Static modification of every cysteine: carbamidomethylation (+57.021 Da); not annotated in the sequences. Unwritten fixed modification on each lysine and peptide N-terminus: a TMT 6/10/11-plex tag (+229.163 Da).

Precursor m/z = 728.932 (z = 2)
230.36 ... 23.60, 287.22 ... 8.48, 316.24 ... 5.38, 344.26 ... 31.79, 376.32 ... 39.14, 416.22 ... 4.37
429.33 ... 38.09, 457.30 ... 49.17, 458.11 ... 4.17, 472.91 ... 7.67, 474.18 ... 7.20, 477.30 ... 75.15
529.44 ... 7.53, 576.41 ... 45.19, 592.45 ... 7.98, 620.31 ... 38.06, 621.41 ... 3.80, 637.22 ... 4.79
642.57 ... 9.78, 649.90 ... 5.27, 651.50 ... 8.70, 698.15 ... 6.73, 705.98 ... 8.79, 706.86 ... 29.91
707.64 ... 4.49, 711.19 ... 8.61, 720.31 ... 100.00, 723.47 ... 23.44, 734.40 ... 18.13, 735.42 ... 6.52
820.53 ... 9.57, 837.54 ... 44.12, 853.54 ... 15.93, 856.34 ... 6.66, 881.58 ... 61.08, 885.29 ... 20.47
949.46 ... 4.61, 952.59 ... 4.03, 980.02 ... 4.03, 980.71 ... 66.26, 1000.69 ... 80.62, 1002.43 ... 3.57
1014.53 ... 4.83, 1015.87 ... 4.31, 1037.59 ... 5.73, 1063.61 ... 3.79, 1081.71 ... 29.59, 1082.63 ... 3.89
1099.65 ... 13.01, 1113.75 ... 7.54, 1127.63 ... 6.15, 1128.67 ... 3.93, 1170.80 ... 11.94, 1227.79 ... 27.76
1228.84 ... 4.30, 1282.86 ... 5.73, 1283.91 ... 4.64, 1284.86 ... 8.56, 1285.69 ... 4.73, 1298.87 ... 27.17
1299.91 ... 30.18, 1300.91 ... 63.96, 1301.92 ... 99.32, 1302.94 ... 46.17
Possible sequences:
1. GGIYNFVTK | secure
Mods: only the fixed ones
Residues the ladder does not order: none
Peak labels:
- b1, 287.22
- a2, 316.24
- b2, 344.26
- y1, 376.32
- a3, 429.33
- b3, 457.30
- b3 iso1, 458.11
- y2, 477.30
- y3, 576.41
- a4, 592.45
- b4, 620.31
- b4 iso1, 621.41
- precursor-H2O++, 720.31
- y4, 723.47
- b5, 734.40
- b5 iso1, 735.42
- y5-NH3, 820.53
- y5, 837.54
- a6, 853.54
- b6, 881.58
- a7, 952.59
- b7, 980.71
- y6, 1000.69
- b8-H2O, 1063.61
- b8, 1081.71
- b8 iso1, 1082.63
- y7, 1113.75
- y8, 1170.80

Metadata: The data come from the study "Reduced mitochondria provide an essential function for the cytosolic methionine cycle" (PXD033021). organism=Paratrimastix pyriformis. Digestion enzyme: trypsin. Instrument: Orbitrap Fusion (fragmentation by CID). Low-resolution MS/MS; allow 0.5 m/z on fragment masses.